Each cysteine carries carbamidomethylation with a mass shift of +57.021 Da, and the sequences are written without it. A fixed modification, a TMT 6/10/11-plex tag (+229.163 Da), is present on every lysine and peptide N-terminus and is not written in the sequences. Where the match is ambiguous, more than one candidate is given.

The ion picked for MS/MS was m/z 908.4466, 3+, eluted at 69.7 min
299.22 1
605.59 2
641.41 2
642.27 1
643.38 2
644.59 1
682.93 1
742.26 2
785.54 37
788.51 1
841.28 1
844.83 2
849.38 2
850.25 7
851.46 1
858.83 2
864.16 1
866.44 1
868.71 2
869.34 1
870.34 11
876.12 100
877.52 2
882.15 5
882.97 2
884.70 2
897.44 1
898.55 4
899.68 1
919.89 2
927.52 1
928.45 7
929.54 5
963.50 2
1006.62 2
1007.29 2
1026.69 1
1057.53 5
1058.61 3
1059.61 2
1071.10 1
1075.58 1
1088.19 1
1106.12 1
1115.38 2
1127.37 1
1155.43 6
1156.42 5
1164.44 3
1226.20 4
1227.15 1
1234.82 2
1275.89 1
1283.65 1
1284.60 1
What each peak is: y11^2+ = 643.38, parent-H3PO4^3+ = 876.12, y10 = 928.45, y10 isotope = 929.54, b9-H3PO4 = 1057.53, b9-H3PO4 isotope = 1058.61, y22^2+ = 1164.44, b22-H3PO4^2+ = 1226.20
Proposed sequence: S(+79.97)VSESSPGDSPVKPPEGSSGAAR
Confidence in the match: about even
Next best: SVS(+79.97)ESSPGDSPVKPPEGSSGAAR - less likely; SVSESS(+79.97)PGDSPVKPPEGSSGAAR - less likely; SVSES(+79.97)SPGDSPVKPPEGSSGAAR - less likely
Protein: Caskin-1 (Caskin1, Q6P9K8); Organism: Mus musculus; Measured neutral mass: 2722.318 Da

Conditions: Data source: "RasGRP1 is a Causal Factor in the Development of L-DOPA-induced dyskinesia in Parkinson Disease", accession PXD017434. Sampled organism(s): Mus musculus. Digestion enzyme: trypsin. Peptides were fragmented with CID and the spectra were recorded on Orbitrap Fusion. Fragment tolerance: 0.5 m/z.